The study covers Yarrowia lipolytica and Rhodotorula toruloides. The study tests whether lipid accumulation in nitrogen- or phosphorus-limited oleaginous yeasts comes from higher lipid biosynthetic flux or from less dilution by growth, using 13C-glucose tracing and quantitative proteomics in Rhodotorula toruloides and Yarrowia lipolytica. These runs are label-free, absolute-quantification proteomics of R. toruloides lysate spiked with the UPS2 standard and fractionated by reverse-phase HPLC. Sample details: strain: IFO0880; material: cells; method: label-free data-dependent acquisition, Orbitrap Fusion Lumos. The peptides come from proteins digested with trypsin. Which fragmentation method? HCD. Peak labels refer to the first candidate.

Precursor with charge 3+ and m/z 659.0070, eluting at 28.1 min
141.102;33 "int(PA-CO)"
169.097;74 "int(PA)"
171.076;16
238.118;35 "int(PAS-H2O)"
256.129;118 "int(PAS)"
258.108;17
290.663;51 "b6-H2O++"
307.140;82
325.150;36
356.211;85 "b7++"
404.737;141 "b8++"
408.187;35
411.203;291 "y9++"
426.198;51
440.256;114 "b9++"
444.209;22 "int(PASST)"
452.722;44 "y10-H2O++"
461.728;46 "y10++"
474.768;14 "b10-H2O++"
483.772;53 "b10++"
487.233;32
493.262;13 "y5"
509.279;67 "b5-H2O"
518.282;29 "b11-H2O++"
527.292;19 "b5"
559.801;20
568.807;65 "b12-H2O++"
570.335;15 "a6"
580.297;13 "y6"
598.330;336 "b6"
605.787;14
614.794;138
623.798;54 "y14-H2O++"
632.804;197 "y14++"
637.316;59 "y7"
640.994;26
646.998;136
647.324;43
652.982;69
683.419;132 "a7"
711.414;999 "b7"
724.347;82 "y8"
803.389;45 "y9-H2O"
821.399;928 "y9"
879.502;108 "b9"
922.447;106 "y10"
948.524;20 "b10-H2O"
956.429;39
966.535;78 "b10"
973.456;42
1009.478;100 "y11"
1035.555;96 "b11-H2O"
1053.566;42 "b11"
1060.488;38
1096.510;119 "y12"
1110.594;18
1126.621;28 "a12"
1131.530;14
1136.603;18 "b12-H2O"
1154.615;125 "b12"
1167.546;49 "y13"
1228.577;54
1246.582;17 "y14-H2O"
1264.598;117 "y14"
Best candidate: RATPTALPASSTPSGSSSATK
Reliability: 99%
Other contenders: none
Modified residues: none; Calculated mass: 1974.0018 Da; Precursor error: -1.3 ppm; Backbone bonds with an ion: 12 of 20; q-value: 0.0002; Observed mass: 1973.999 Da; Stretches of unproven order: R1-T5, S17-K21